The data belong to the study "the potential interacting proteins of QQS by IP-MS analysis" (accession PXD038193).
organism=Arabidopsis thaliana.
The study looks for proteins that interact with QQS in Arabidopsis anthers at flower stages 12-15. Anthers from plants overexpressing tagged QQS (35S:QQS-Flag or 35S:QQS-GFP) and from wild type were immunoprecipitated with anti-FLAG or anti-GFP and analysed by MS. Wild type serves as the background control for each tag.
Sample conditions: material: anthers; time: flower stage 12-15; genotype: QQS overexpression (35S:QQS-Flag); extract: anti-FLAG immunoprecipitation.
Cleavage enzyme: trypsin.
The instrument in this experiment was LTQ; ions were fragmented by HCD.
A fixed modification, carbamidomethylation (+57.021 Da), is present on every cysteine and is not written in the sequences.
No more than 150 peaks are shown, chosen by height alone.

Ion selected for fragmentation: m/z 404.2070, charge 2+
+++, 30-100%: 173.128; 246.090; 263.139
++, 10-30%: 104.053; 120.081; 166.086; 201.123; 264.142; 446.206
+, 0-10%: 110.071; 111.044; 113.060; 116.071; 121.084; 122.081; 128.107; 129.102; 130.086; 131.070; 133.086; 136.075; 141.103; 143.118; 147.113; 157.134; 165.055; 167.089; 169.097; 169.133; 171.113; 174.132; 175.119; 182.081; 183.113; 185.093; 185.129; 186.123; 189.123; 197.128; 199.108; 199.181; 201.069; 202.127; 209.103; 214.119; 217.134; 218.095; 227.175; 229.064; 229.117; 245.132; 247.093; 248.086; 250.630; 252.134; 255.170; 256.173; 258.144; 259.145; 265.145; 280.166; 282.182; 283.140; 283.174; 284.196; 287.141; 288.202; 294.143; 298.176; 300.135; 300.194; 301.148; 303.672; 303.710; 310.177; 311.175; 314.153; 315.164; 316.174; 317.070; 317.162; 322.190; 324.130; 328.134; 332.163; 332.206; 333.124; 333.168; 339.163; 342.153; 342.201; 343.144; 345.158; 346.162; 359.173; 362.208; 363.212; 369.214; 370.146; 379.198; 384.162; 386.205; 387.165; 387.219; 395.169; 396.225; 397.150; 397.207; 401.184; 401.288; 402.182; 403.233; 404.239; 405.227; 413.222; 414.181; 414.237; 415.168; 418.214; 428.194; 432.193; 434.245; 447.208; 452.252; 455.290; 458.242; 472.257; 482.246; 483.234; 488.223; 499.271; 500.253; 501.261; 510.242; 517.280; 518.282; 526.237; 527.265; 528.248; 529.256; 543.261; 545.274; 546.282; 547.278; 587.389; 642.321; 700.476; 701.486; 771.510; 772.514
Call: SLMNVPF (0.95)
Explained intensity: 76%
Bonds covered: 5 of 6
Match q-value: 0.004
Residues whose order the peaks leave open: S1-L2
Interpreted peaks: Imm-M at 104.053 | Imm-F at 120.081 | Imm-F isotope at 121.084 | y1 at 166.086 | y1 isotope at 167.089 | internal VP-CO at 169.133 | a2 at 173.128 | a2 isotope at 174.132 | b2-H2O at 183.113 | internal NV-CO at 186.123 | internal VP at 197.128 | b2 at 201.123 | b2 isotope at 202.127 | internal NV at 214.119 | internal LM-CO at 217.134 | internal MN-CO at 218.095 | internal LM at 245.132 | internal MN at 246.090 | internal MN isotope at 247.093 | y2 at 263.139 | y2 isotope at 264.142 | y2 2nd isotope at 265.145 | b3-H2O at 314.153 | b3 at 332.163 | b3 isotope at 333.168 | internal MNV at 345.158 | internal MNV isotope at 346.162 | internal LMN at 359.173 | y3 at 362.208 | y3 isotope at 363.212 | a4 at 418.214 | b4-H2O at 428.194 | b4 at 446.206 | b4 isotope at 447.208 | y4-H2O at 458.242 | a5 at 517.280 | a5 isotope at 518.282 | b5-H2O at 527.265 | b5-NH3 at 528.248 | b5-NH3 isotope at 529.256 | b5 at 545.274 | b5 isotope at 546.282 | b6 at 642.321